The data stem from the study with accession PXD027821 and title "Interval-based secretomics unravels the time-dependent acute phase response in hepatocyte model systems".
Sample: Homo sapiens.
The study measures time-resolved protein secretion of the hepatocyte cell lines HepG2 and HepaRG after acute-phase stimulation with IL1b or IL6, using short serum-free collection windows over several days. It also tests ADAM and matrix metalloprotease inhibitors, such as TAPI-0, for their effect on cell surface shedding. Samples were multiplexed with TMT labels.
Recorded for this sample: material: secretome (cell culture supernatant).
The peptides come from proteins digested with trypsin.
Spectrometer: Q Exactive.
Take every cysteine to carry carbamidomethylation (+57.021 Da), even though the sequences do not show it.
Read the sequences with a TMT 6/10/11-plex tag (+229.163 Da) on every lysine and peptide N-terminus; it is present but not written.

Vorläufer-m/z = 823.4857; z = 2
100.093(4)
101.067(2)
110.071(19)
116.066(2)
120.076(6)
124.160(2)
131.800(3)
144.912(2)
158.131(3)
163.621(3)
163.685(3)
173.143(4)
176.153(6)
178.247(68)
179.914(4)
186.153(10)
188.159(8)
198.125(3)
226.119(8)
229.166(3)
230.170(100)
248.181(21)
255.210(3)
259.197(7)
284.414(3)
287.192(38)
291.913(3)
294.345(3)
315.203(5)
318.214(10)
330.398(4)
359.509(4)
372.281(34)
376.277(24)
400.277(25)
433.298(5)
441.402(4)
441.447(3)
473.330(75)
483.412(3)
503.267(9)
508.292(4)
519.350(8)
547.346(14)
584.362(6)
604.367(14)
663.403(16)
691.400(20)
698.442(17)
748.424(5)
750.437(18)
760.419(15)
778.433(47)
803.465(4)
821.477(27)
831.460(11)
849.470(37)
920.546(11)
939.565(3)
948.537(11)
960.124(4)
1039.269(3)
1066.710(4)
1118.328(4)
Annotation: 376.277: y1 +K; 473.330: y2 +P; 698.442: y4 +PQ; 287.192: b1 +G; 400.277: b2 +I; 547.346: b3 +F; 604.367: b4 +G; 691.400: b5 +S; 778.433: b6 +S; 849.470: b7 +A; 948.537: b8 +V; 584.362: y3-NH3; 760.419: b6-H2O; 831.460: b7-H2O; 259.197: a1; 372.281: a2; 519.350: a3; 663.403: a5; 750.437: a6; 821.477: a7; 920.546: a8; 198.125: PQ-CO internal; 226.119: PQ internal; 230.170: cleaved tag
Proposed peptide: GIFGSSAVPQPK (confident)
Modifications: only the fixed ones
Molecular formula: C70[13C]8H126N16[15N]2O20
Calculated monoisotopic mass: 1644.9605 Da
Mass error: -2.2 ppm
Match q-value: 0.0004
Protein's organism: Homo sapiens
Measured neutral mass: 1644.957 Da